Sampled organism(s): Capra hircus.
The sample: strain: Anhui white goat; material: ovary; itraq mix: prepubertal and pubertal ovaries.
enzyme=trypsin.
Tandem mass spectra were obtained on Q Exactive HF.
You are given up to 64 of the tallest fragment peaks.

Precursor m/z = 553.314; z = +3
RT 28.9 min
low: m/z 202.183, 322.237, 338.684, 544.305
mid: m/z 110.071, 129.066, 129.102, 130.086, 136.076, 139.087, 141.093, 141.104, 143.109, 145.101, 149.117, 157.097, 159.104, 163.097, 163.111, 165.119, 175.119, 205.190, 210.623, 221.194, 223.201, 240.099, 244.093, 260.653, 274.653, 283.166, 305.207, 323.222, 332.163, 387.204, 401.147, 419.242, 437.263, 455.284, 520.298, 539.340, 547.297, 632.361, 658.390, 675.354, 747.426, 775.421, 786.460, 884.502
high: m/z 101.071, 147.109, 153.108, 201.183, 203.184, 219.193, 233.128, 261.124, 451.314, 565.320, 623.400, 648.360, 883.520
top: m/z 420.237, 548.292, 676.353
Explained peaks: y1 +K(itraq8) 451.31; y3 +AT 623.40; y4 +Y 786.46; y5 +P 883.52; b1 +(itraq8)-D 420.24; b2 +Q 548.29; b3 +Q 676.35; b4 +V 775.42; a2 520.30; a3 648.36; a4 747.43; imm Q 101.07; imm Y 136.08
Possible sequences:
1. (itraq8)-DQQVPYATK(itraq8): 0.99
Calculated mass: 1656.9296 Da
Bond coverage: 7 of 8
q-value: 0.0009
Precursor neutral mass: 1656.920 Da